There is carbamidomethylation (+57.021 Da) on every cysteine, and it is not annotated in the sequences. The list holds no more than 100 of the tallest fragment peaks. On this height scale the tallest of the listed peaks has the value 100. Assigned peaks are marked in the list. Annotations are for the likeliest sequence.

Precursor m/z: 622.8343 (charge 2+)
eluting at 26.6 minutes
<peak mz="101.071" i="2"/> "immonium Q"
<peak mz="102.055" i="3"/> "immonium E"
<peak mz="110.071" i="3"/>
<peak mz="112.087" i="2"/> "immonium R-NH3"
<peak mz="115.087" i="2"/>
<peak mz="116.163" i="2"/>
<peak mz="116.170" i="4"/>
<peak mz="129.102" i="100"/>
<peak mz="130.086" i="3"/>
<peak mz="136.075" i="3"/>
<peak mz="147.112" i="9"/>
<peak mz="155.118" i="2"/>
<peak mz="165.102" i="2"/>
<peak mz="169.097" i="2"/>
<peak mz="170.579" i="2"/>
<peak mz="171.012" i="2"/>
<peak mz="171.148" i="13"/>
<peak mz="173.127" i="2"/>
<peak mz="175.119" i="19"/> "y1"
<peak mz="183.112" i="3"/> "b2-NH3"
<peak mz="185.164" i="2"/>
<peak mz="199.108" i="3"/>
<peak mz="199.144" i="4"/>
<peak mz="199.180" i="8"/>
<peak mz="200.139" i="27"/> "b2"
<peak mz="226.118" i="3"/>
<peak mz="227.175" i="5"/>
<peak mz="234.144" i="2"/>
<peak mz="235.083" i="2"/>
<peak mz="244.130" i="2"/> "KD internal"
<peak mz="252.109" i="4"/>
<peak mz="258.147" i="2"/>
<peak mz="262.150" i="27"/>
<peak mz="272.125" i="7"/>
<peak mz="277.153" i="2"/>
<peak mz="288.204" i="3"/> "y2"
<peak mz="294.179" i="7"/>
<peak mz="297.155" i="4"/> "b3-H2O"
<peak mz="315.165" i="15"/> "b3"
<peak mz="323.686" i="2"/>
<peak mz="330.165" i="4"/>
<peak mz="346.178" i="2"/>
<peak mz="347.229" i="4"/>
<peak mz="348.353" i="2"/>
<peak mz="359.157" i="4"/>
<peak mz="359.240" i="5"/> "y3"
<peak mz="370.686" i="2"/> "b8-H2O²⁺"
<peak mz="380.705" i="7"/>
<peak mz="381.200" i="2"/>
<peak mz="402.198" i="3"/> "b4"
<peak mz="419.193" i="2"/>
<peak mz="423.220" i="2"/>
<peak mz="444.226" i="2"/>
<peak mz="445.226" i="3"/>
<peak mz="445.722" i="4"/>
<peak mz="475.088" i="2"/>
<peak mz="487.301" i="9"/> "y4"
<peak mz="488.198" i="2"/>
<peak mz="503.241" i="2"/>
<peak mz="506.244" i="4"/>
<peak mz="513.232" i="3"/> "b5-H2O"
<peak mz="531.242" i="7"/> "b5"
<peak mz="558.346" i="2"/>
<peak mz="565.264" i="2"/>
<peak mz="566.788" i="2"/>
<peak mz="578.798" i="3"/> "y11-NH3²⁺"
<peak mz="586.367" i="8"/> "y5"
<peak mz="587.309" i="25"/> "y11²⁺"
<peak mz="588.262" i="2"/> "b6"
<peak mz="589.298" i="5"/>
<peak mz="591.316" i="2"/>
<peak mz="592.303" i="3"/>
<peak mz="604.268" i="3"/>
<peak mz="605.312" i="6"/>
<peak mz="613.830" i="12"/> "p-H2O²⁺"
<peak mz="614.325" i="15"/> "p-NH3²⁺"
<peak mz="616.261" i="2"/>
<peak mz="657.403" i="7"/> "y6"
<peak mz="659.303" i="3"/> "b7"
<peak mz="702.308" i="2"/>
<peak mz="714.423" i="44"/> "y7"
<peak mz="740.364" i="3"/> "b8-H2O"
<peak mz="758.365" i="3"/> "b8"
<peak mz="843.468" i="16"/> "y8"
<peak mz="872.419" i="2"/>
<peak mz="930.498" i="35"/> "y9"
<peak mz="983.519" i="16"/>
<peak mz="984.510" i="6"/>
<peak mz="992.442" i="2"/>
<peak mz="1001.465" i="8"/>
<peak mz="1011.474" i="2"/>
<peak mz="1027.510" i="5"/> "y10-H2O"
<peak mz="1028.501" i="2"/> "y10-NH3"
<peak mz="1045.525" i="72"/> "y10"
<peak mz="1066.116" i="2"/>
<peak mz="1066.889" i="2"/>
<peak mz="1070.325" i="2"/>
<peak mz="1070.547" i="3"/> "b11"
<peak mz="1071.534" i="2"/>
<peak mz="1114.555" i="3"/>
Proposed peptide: AKDSEGAVQALR
Match confidence: firm
Mods: none
Formula: C51H89N17O19
Theoretical neutral mass: 1243.6521 Da
Precursor error: +1.6 ppm
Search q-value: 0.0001
From protein: SAP domain-containing protein (AXG93_4324s1300, A0A176W175)
Protein's organism: Marchantia polymorpha
Precursor neutral mass: 1243.654 Da

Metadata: organism=Marchantia polymorpha. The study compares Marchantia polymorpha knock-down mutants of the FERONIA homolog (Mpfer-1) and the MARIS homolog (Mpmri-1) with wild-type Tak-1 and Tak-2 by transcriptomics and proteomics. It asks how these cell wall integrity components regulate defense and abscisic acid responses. Digested with trypsin. Instrument used: Q Exactive Plus. Fragmentation used: HCD.